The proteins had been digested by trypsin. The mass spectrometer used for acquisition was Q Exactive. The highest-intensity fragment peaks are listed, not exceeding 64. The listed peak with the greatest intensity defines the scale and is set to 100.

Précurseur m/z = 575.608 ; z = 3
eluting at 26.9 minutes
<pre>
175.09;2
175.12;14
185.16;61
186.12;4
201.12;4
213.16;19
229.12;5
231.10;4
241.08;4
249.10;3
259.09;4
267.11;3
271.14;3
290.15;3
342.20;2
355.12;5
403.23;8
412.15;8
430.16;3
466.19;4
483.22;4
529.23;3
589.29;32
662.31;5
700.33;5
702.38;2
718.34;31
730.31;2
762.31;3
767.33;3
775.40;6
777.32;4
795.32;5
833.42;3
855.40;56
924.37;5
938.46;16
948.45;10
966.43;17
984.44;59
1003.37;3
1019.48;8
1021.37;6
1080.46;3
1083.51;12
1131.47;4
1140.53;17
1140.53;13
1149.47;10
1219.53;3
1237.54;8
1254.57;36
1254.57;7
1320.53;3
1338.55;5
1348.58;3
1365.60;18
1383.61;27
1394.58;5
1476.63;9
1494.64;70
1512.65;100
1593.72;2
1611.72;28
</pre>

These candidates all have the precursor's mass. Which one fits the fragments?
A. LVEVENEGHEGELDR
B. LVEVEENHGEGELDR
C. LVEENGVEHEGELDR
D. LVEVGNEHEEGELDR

Choice C, LVEENGVEHEGELDR. The number of matched b and y ions is 11 for A, 10 for B, 15 for C and 11 for D.

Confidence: firm, 99%
Fragment annotation:
| m/z | ion |
|---|---|
| 1512.65 | y(13)+ |
| 1494.64 | y(13)-H2O+ |
| 185.16 | a(2)+ |
| 984.44 | y(8)+ |
| 855.40 | y(7)+ |
| 1254.57 | y(11)+ |
| 589.29 | y(5)+ |
| 718.34 | y(6)+ |
| 1611.72 | y(14)+ |
| 1383.61 | y(12)+ |
| 213.16 | b(2)+ |
| 1365.60 | y(12)-H2O+ |
| 966.43 | y(8)-H2O+ |
| 175.12 | y(1)+ |
| 1140.53 | y(10)+ |
| 1083.51 | y(9)+ |
| 1237.54 | y(11)-NH3+ |
| 403.23 | y(3)+ |
| 700.33 | y(6)-H2O+ |
| 229.12 | internal VE |
| 259.09 | internal EE |
| 241.08 | internal EE-H2O |
| 231.10 | internal EE-CO |
| 201.12 | internal VE-CO |
| 267.11 | internal EH |
| 271.14 | internal NGV |
| 249.10 | internal EH-H2O |
| 767.33 | b(14)-NH3++ |
| 430.16 | internal EENG |
| 290.15 | y(2)+ |
| 1593.72 | y(14)-H2O+ |
| 342.20 | b(3)+ |
Probably mixed in: MADMNNEVVK, 2+, precursor 575.77. Ions: y(6)+ 702.38, y(7)+ 833.42, y(8)+ 948.45, y(9)+ 1019.48